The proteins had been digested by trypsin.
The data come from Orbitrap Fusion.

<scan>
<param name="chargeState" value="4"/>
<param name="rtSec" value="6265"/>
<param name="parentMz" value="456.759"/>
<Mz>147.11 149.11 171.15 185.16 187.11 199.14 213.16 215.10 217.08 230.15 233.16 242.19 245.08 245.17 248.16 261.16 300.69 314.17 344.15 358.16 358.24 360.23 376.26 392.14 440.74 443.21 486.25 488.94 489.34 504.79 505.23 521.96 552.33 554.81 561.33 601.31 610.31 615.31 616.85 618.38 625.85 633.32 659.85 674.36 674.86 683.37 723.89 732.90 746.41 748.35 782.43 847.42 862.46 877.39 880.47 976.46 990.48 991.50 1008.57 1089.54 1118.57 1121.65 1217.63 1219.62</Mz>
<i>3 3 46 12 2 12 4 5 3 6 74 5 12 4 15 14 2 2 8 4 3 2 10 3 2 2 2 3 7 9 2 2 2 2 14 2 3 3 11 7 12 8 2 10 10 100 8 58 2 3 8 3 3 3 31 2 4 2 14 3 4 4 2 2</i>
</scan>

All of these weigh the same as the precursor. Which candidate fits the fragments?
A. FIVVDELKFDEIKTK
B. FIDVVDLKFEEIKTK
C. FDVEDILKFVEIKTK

FIVVDELKFDEIKTK (A). Matched ions (b and y): 20 for A, 10 for B and 6 for C.

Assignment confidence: 99%
Fragment annotation: 147.11 y1, 248.16 y2, 376.26 y3, 489.34 y4, 245.17 y4^2, 618.38 y5, 880.47 y7, 440.74 y7^2, 1008.57 y8, 504.79 y8^2, 1121.65 y9, 561.33 y9^2, 625.85 y10^2, 683.37 y11^2, 732.90 y12^2, 488.94 y12^3, 782.43 y13^2, 521.96 y13^3, 261.16 b2, 360.23 b3, 230.15 y2-18, 358.24 y3-18, 300.69 y5-18^2, 862.46 y7-18, 552.33 y9-18^2, 616.85 y10-18^2, 674.36 y11-18^2, 674.86 y11-17^2, 723.89 y12-18^2, 233.16 a2, 171.15 internal VV-28, 185.16 internal IV-28, 187.11 internal VD-28, 199.14 internal VV, 213.16 internal IV, 215.10 internal VD, 217.08 internal DE-28, 242.19 internal LK, 245.08 internal DE, 314.17 internal VVD, 344.15 internal VDE, 358.16 internal DEL, 392.14 internal FDE, 443.21 internal VVDE, 486.25 internal DELK, 505.23 internal FDEI